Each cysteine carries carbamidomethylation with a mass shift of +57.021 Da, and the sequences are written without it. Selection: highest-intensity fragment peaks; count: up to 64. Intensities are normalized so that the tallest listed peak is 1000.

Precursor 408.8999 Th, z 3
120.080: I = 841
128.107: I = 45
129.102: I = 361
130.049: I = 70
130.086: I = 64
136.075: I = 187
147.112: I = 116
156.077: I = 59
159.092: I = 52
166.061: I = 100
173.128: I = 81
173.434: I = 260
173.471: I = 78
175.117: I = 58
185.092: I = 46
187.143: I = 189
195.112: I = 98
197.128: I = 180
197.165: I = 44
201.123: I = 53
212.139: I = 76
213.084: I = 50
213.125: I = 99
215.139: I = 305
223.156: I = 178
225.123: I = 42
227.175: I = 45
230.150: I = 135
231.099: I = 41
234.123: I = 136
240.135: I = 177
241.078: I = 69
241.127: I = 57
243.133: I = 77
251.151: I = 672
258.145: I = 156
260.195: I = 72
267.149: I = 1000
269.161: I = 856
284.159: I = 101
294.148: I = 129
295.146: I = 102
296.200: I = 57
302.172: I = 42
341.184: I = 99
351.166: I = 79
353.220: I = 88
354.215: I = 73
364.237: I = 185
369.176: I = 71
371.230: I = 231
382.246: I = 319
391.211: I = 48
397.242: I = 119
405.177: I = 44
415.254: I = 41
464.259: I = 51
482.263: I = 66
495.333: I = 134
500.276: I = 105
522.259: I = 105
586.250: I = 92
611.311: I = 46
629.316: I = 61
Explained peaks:
- y2, 269.16
- y2-H2O, 251.15
- y3, 382.25
- b3, 371.23
- y3-H2O, 364.24
- b2-H2O, 240.14
- b2, 258.15
- a2, 230.15
- y4, 495.33
- b4, 500.28
- b3-H2O, 353.22
- b4-H2O, 482.26
- b5, 629.32
- b5-H2O, 611.31
Interpretation: KEIEETILHL
ID confidence: 99%
PTMs: none | Elemental formula: C55H93N13O18 | Mass error: +1.4 ppm | Backbone bonds with an ion: 7 of 9 | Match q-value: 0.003 | Source protein: MORN repeat protein (HMPREF0397_0588, D5RBK3) | Location: 342-351 | Organism: Fusobacterium nucleatum | Observed mass: 1223.678 Da | Order not shown by the fragments: K1-E2, H9-L10

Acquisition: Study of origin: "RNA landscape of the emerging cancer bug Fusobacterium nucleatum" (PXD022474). The specimen is from Fusobacterium nucleatum subsp. nucleatum ATCC 23726. The sample: strain: ATCC 23726. Peptides were produced with trypsin as the protease. Instrument used: Orbitrap Fusion. Fragmentation used: HCD.